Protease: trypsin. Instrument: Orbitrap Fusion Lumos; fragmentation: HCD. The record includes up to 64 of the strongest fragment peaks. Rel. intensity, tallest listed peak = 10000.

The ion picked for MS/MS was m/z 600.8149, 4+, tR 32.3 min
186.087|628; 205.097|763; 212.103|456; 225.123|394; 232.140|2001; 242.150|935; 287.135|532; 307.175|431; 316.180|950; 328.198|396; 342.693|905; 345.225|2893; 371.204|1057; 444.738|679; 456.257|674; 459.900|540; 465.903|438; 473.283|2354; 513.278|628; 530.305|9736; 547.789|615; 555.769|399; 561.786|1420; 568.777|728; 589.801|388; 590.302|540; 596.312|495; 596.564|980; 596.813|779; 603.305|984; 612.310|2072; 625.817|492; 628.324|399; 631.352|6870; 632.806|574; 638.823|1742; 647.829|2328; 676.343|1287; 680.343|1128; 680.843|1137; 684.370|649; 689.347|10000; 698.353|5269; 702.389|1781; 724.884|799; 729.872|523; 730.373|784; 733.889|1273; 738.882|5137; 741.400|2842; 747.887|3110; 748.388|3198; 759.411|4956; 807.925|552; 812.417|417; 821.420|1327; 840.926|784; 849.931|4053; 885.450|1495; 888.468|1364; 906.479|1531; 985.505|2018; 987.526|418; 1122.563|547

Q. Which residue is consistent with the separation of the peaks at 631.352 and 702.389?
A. Gap 71.037: alanine (A), residue mass 71.037.

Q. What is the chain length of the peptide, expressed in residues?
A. Residues: 24.

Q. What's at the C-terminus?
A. Arginine [R].

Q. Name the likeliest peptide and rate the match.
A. IQGGRSSLGEHTATVFGATGQLGR
Confidence: confident, 99%

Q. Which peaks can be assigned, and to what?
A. int QG (186.087), int FG (205.097), b2-NH3+ (225.123), y2+ (232.140), b2+ (242.150), int TGQ (287.135), y6-H2O++ (307.175), y6++ (316.180), y3-NH3+ (328.198), y7-H2O++ (342.693), y3+ (345.225), y8-H2O++ (371.204), y9-H2O++ (444.738), y4-NH3+ (456.257), b14+++ (465.903), y4+ (473.283), y5-NH3+ (513.278), y5+ (530.305), b11++ (561.786), p-H2O++++ (596.312), p-NH3++++ (596.564), p-NH3++++ isotope (596.813), b12-H2O++ (603.305), b12++ (612.310), y6+ (631.352), b13-H2O++ (638.823), b13++ (647.829), b14-H2O++ (689.347), b14++ (698.353), y7+ (702.389), b15-H2O++ (738.882), y8-H2O+ (741.400), b15++ (747.887), b15++ isotope (748.388), y8+ (759.411), b16-H2O++ (812.417), b16++ (821.420), b17-H2O++ (840.926), b17++ (849.931), b18++ (885.450), y9-H2O+ (888.468), y9+ (906.479), b10+ (985.505), b11+ (1122.563)

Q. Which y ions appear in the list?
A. y2, y3, y4, y5, y6, y7, y8 and y9.

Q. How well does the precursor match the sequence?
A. Computed m/z 600.8149, giving 0.0 ppm error.

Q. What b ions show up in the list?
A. b2, b10, b11, b12, b13, b14, b15, b16, b17 and b18.

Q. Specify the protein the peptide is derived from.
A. NADH dehydrogenase (Ubiquinone)-like protein (CTHT_0048740, G0SB35, Chaetomium thermophilum), residues 41 to 64.